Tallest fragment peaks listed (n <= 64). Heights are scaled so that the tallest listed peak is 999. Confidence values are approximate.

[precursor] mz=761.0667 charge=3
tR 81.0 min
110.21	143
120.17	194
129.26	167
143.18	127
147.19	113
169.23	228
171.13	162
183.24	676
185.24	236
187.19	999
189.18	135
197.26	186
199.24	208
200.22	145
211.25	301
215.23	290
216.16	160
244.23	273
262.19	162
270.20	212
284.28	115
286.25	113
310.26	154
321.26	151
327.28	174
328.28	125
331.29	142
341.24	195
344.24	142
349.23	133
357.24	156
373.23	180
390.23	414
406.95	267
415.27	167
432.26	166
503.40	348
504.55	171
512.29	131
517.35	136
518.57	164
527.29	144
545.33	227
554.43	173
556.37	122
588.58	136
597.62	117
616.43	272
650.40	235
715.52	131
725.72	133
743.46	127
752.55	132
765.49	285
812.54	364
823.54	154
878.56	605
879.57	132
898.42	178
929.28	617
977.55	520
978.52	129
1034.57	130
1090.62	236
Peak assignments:
147.19 → y1
262.19 → y2
390.23 → y3
503.40 → y4
616.43 → y5
715.52 → y6
812.54 → y7
406.95 → y7++
823.54 → y14++
929.28 → y16++
1090.62 → y19++
215.23 → b2
373.23 → y3-NH3
187.19 → a2
284.28 → a3
110.21 → Imm-H
120.17 → Imm-F
Hits:
* TLPIPNHYGVDDFPVIIQDK, 95%
Modified residues: none
Elemental formula: C106H161N25O31
Theoretical neutral mass: 2280.1790 Da
Error: -0.3 ppm
Matched intensity: 35%
Backbone bonds with an ion: 11 of 19
Precursor neutral mass: 2280.178 Da

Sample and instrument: Organism(s): Salmonella phage SPN3US. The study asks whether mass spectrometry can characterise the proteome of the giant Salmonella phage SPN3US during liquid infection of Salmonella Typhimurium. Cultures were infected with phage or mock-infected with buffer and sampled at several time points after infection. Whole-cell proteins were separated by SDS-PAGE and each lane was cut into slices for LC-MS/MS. Sample details: material: cells; medium: M9CA medium with glucose. The peptides come from proteins digested with trypsin. Mass spectrometer: Orbitrap Fusion Lumos. Expect fragment mass errors of up to 0.5 m/z.